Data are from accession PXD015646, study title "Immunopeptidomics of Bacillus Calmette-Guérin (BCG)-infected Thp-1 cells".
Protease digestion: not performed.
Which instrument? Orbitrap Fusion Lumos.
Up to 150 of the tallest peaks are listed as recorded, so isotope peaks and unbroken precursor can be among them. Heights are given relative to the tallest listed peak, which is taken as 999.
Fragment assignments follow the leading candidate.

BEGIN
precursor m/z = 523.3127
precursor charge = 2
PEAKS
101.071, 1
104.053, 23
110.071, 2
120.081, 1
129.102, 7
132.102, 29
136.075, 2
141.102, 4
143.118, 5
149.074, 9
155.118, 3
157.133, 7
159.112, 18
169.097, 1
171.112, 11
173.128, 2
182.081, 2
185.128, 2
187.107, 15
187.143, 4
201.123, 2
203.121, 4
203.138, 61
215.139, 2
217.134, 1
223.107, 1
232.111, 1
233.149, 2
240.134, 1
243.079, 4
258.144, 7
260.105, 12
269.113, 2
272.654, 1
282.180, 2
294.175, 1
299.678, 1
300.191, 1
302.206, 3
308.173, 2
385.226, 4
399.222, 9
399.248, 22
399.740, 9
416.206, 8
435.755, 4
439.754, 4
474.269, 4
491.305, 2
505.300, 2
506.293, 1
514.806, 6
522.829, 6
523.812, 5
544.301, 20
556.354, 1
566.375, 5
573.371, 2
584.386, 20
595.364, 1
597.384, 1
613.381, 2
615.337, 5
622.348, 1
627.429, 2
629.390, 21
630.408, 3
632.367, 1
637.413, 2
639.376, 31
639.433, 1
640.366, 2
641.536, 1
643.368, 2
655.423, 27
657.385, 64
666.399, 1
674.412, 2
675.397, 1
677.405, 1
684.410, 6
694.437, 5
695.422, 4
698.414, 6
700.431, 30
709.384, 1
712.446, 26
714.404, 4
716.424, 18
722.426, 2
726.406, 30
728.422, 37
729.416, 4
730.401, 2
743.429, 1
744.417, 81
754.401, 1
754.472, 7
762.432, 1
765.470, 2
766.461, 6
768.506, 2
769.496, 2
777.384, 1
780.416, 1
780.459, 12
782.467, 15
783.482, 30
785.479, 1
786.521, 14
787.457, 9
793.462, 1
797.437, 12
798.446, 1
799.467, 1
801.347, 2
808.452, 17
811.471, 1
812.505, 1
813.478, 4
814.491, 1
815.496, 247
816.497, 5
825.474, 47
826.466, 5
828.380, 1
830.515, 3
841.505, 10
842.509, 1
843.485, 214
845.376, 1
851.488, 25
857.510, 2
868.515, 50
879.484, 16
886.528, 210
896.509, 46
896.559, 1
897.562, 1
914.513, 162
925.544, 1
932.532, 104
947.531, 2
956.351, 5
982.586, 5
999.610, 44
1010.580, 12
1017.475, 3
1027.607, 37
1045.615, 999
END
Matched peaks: 132.102 -> y1; 203.138 -> y2; 302.206 -> y3; 630.408 -> y6; 786.521 -> y7; 260.105 -> b2; 416.206 -> b3; 544.301 -> b4; 272.654 -> b4++; 657.385 -> b5; 744.417 -> b6; 843.485 -> b7; 914.513 -> b8; 185.128 -> y2-H2O; 613.381 -> y6-NH3; 768.506 -> y7-H2O; 769.496 -> y7-NH3; 896.559 -> y8-H2O; 243.079 -> b2-NH3; 639.376 -> b5-H2O; 640.366 -> b5-NH3; 726.406 -> b6-H2O; 825.474 -> b7-H2O; 826.466 -> b7-NH3; 896.509 -> b8-H2O; 232.111 -> a2; 629.390 -> a5; 716.424 -> a6; 815.496 -> a7; 886.528 -> a8; 514.806 -> parent-NH3++; 1045.615 -> parent; 240.134 -> int(SVA-H2O); 258.144 -> int(SVA); 282.180 -> int(LSV-H2O); 300.191 -> int(LSV); 101.071 -> Q immonium; 104.053 -> M immonium; 816.497 -> a7 isotope; 897.562 -> y8-H2O isotope
Best candidate: MQRKLSVAL [possible]; alternatively MQRKLSVAI [possible]
The sequence fits with Ile and with Leu.